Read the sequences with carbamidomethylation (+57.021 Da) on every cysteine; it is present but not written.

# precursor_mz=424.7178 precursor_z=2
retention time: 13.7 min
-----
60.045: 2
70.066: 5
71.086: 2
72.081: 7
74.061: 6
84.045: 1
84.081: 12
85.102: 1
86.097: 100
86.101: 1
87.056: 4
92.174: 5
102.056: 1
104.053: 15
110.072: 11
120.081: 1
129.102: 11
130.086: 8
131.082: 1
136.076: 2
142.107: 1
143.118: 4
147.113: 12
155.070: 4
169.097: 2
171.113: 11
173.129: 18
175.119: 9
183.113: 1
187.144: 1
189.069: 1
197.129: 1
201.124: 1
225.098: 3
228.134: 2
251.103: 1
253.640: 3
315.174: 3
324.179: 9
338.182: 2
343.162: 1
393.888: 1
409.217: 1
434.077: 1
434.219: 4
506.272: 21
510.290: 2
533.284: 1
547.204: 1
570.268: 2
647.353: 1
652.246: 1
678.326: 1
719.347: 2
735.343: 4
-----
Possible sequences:
* LGGDPAYR, 99%
Modifications: none
Molecular formula: C37H57N11O12
Share of listed intensity explained: 51%
Protein's organism: Aliivibrio salmonicida
Marked peaks: [(70.066, "Imm-P"), (86.097, "Imm-L/I"), (136.076, "Imm-Y"), (143.118, "a_2"), (169.097, "int. PA"), (171.113, "b_2"), (175.119, "y_1"), (228.134, "b_3"), (253.640, "y_4 2+"), (338.182, "y_2"), (343.162, "b_4"), (409.217, "y_3"), (506.272, "y_4"), (678.326, "y_6"), (735.343, "y_7")]

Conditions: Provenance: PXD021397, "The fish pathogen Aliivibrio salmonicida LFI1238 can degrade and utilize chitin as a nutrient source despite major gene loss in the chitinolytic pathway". Organism: Aliivibrio salmonicida LFI1238. Conditions of this sample: strain: LFI1238; medium: minimal medium with 1% beta-chitin as sole carbon source; time: mid-exponential phase. The protein sample was treated with trypsin for digestion. The mass spectrometer used was Q Exactive, with HCD as the fragmentation method.